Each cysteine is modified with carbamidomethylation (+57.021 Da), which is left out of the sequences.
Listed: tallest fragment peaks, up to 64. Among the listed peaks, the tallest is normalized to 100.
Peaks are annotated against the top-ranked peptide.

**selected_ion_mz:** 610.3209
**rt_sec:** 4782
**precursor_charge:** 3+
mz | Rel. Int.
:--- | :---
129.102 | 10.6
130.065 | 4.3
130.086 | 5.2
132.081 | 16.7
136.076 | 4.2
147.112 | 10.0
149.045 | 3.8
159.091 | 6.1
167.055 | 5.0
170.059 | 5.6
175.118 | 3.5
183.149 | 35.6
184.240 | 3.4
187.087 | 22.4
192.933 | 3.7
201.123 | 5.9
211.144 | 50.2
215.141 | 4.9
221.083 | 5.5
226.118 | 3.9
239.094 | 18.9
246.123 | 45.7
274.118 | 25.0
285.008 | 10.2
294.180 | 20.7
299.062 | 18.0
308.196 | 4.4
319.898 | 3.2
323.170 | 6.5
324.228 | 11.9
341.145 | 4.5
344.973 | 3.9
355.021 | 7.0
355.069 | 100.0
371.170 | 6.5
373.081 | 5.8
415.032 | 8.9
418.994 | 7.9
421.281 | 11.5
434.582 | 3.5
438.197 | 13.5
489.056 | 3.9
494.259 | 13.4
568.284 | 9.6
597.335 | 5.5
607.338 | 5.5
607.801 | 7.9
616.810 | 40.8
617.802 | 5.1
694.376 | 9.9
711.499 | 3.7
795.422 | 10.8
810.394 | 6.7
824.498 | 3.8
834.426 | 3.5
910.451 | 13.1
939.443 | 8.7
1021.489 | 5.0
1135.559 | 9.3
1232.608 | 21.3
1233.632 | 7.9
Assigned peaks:
y1-H2O 129.102
y1-NH3 130.086
y1 147.112
immonium W 159.091
a2 246.123
b2 274.118
y2 294.180
internal LPP 308.196
internal PPQ 323.170
internal PIL 324.228
internal PQD 341.145
b3 371.170
internal PILP 421.281
internal PPQD 438.197
y4 494.259
y10²⁺ 568.284
b5 597.335
y5 607.338
y11-H2O²⁺ 607.801
y11²⁺ 616.810
y6 694.376
y7 795.422
y8 910.451
y9-NH3 1021.489
y11 1232.608
Plausible peptides:
#1 SWPILPPQDTSLAEFK (confident)
Mods: none | Molecular formula: C86H129N19O25 | Theoretical neutral mass: 1827.9407 Da | Mass error: +0.1 ppm | Backbone bonds with an ion: 11 of 15 | Protein's organism: Aspergillus brasiliensis

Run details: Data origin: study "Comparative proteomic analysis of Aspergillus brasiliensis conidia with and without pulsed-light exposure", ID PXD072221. The sample was obtained from Aspergillus brasiliensis CBS 101740. Recorded for this sample: strain: CBS 101740; material: conidia; treatment: pulsed light; dose: 1.24 J/cm2. The peptides come from proteins digested with trypsin. The experiment used Q Exactive HF as its mass spectrometer.